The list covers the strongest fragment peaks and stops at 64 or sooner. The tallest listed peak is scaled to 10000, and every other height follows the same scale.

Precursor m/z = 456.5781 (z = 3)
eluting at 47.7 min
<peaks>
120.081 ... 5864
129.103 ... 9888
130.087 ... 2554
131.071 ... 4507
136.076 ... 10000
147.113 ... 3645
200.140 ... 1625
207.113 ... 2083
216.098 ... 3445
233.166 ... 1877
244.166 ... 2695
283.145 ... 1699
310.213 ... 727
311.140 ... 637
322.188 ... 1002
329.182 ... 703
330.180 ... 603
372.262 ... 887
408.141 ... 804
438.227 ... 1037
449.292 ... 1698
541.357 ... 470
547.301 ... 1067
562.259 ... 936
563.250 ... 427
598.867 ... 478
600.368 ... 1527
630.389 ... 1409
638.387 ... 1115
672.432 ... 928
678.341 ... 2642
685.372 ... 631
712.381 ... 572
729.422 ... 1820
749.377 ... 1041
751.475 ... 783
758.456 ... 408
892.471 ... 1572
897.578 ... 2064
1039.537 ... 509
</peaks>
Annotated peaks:
147.11: y1 +K
244.17: y2 +P
372.26: y3 +K
600.37: y5 +DI
729.42: y6 +E
892.47: y7 +Y
1039.54: y8 +F
216.10: b2 +TN
329.18: b3 +L
129.10: y1-H2O
130.09: y1-NH3
712.38: y6-NH3
438.23: y7-NH3²⁺
283.15: int FY-CO
311.14: int FY
408.14: int YED
120.08: immonium F
136.08: immonium Y
Candidate peptides: {"TNLFYEDIKPK": "99%"}
Elemental formula: C64H98N14O19; Calculated monoisotopic mass: 1366.7133 Da; Error: -0.6 ppm; Intensity explained: 64%; Protein match: RNA-splicing ligase RtcB homolog (RTCB, Q8IIU6); Location: 130-140

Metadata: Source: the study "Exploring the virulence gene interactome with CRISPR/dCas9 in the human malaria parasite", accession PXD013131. The sample originates from Plasmodium falciparum 3D7. Recorded for this sample: strain: 3D7. The digestion used trypsin. MS2 spectra: HCD, acquired on Q Exactive HF-X.